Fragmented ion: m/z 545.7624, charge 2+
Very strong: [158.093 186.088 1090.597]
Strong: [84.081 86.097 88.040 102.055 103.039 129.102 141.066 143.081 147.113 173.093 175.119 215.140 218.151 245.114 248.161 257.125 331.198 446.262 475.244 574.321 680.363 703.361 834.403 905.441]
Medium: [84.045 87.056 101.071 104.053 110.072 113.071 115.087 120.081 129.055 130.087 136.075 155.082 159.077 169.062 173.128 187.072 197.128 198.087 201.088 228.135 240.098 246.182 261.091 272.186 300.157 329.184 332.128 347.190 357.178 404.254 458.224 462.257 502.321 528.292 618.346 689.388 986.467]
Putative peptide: NAAMEVQEAK
Estimated probability: 0.99
Lower-ranked matches: nothing close
Mods: none; Formula: C44H75N13O17S; Share of listed intensity explained: 47%; Bonds covered: 7 of 9; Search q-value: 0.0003; Protein match: Protein SDA1 (SDA1, P53313); Taxon: Saccharomyces cerevisiae
Annotation: 84.045 -> imm E-H2O | 84.081 -> imm K-NH3 | 87.056 -> a1+ | 101.071 -> imm Q | 102.055 -> imm E | 104.053 -> imm M | 129.102 -> y1-H2O+ | 130.087 -> y1-NH3+ | 147.113 -> y1+ | 158.093 -> a2+ | 169.062 -> b2-NH3+ | 186.088 -> b2+ | 218.151 -> y2+ | 240.098 -> b3-NH3+ | 257.125 -> b3+ | 329.184 -> y3-H2O+ | 332.128 -> internal AME | 347.190 -> y3+ | 357.178 -> internal EVQ | 458.224 -> y4-NH3+ | 574.321 -> y5+ | 703.361 -> y6+ | 834.403 -> y7+ | 905.441 -> y8+

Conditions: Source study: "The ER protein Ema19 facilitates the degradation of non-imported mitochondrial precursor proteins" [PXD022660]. Organisms in this study: Chlamydomonas reinhardtii and Saccharomyces cerevisiae. Experimental condition: material: cell lysate; medium: full medium with 2% glucose; extract: GFP-Trap co-immunoprecipitation, on-bead tryptic digest. Enzymatic digestion was performed using trypsin. Spectra were acquired on Q Exactive HF. Fragment peaks have been charge-reduced to 1+ wherever their charge could be determined.